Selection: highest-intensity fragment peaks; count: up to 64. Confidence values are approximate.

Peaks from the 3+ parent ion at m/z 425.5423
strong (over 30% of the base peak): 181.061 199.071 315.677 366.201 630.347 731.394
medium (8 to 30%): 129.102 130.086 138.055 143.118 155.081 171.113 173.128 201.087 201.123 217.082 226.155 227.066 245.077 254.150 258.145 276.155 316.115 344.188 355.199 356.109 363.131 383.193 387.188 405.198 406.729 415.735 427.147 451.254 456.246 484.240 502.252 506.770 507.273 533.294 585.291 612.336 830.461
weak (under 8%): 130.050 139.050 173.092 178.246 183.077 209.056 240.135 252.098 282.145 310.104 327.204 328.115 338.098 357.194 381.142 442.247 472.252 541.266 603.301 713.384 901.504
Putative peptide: EDEAVTPKEEK
ID confidence: almost certain, 99%
PTMs: none | Elemental formula: C53H87N13O23 | Precursor mass error: +1.0 ppm | Share of listed intensity explained: 74% | Neutral mass: 1273.605 Da
Matched peaks: y1-H2O+ at 129.102, y1-NH3+ at 130.086, int AV-CO at 143.118, int AV at 171.113, int EA-CO at 173.092, int VT-CO at 173.128, int EA-H2O at 183.077, int EA at 201.087, int VT at 201.123, a2+ at 217.082, int PK at 226.155, b2-H2O+ at 227.066, b2+ at 245.077, y2-H2O+ at 258.145, y2+ at 276.155, y5++ at 315.677, int DEA at 316.115, int TPK at 327.204, y9+++ at 344.188, int PKE at 355.199, b3-H2O+ at 356.109, y6-H2O++ at 357.194, y6++ at 366.201, y3-H2O+ at 387.188, y3+ at 405.198, y7-H2O++ at 406.729, y7++ at 415.735, b4-H2O+ at 427.147, y8-H2O++ at 442.247, y8++ at 451.254, int TPKE at 456.246, int PKEE at 484.240, y9-H2O++ at 506.770, y9-H2O++ iso1 at 507.273, y4+ at 533.294, y5-H2O+ at 612.336, y5+ at 630.347, y6-H2O+ at 713.384, y6+ at 731.394, y7+ at 830.461, y8+ at 901.504

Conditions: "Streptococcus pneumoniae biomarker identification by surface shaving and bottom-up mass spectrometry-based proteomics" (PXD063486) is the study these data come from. Material from Streptococcus pneumoniae was analysed. Recorded for this sample: strain: CCUG 17113; material: intact cells (surface-shaved peptides); medium: Columbia agar with 5% horse blood; time: 18 h (stationary phase); extract: trypsin surface shaving; method: Orbitrap Fusion Lumos, DDA. Digestion enzyme: trypsin.